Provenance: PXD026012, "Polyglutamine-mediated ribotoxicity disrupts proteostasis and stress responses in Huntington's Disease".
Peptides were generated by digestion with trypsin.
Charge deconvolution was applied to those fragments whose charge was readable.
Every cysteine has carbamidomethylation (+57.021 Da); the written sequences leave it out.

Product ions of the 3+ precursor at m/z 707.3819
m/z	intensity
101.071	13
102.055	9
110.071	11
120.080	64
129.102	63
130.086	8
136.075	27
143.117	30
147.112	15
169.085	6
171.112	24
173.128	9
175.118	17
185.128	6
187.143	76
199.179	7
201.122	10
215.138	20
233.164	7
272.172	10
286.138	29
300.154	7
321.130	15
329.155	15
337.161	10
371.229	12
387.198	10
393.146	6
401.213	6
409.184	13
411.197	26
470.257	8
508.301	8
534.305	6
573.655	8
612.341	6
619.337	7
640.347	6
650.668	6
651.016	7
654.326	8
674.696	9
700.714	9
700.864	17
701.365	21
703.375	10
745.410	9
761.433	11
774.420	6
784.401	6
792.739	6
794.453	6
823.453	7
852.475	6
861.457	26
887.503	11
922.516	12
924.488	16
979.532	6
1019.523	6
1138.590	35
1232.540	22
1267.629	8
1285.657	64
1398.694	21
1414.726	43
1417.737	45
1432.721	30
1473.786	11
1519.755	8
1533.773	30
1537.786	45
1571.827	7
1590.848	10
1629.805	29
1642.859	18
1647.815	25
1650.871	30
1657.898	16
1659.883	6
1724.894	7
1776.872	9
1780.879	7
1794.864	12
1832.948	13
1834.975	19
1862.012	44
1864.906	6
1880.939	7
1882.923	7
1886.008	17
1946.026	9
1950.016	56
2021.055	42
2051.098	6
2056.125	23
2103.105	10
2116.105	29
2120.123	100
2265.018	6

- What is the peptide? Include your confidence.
  1. VADIALHYANKYNIM[Oxidation]LVR [99%]

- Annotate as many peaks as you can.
  y1: 175.118
y4: 534.305
y6: 761.433
y7: 924.488
y10^2: 619.337
y11^2: 700.864
y12: 1537.786
y13: 1650.871
y14^2: 861.457
y15: 1834.975
y16: 1950.016
y17: 2021.055
b2: 171.112
b3: 286.138
b5: 470.257
b17: 1946.026
y12-CH4SO: 1473.786
y14-CH4SO: 1657.898
y16-CH4SO: 1886.008
a2: 143.117
precursor: 2120.123
internal ADI: 300.154
Imm-H: 110.071
Imm-Y: 136.075
y11^2 M+1: 701.365

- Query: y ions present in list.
  y1, y4, y6, y7, y10, y11, y12, y13, y14, y15, y16 and y17.

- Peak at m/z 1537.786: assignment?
  The ion y12 accounts for m/z 1537.786: the last 12 residues (HYANKYNIMLVR), charge 1+.

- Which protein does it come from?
  T-complex protein 1 subunit theta (Cct8, P42932, Mus musculus), residues 297 to 314 (not unique: other genes encoding it, 1).